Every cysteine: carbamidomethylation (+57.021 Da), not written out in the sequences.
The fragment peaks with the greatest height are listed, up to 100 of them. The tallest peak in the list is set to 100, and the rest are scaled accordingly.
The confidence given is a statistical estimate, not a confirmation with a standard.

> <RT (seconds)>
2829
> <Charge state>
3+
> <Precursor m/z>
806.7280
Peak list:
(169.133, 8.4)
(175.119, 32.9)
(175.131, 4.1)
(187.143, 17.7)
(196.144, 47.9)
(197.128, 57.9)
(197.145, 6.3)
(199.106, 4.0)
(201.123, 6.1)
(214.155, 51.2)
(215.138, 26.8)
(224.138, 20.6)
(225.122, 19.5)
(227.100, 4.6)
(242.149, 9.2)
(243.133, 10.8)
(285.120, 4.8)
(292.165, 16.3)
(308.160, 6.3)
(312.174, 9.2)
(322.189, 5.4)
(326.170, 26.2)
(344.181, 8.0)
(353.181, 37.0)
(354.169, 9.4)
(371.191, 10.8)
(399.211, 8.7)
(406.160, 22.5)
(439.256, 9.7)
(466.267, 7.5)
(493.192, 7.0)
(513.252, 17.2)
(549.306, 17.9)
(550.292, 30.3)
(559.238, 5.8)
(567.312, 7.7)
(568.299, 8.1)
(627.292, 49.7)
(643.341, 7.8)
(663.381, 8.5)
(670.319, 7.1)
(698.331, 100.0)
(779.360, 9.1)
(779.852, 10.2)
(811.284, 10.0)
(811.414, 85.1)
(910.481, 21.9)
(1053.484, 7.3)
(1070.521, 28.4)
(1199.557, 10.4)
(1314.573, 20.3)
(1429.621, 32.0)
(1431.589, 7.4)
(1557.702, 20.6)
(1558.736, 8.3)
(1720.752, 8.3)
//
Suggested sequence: QIEITIYKDDECVLANNSHR (confidence 99%)
Modifications: only the fixed ones | Chemical formula: C102H164N30O36S | From protein: Dystonin (DST, Q03001) | Species: Homo sapiens | Observed mass: 2417.162 Da | Order not fixed by the main ion series: Q1-I2, I4-I6
Assignments:
y1: 175.119
internal-IT-CO: 187.143
internal-IT-H2O: 197.128
a2: 214.155
internal-IT: 215.138
b2-H2O: 224.138
b2-NH3: 225.122
b2: 242.149
internal-IE: 243.133
internal-YK: 292.165
y2: 312.174
internal-EIT-H2O: 326.170
internal-EIT: 344.181
b3-H2O: 353.181
b3-NH3: 354.169
b3: 371.191
y3: 399.211
b4-H2O: 466.267
y4: 513.252
b5-H2O: 567.312
b5-NH3: 568.299
y5: 627.292
y6: 698.331
y13²⁺: 779.360
y7: 811.414
y8: 910.481
y9-NH3: 1053.484
y9: 1070.521
y10: 1199.557
y11: 1314.573
y12: 1429.621
y13: 1557.702
y14: 1720.752

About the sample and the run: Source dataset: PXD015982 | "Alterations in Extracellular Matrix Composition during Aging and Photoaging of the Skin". Sample species: Homo sapiens. Conditions of this sample: material: skin, inner arm (sun-protected). Protein digestion was performed with trypsin. The measurements were made on LTQ Orbitrap Velos.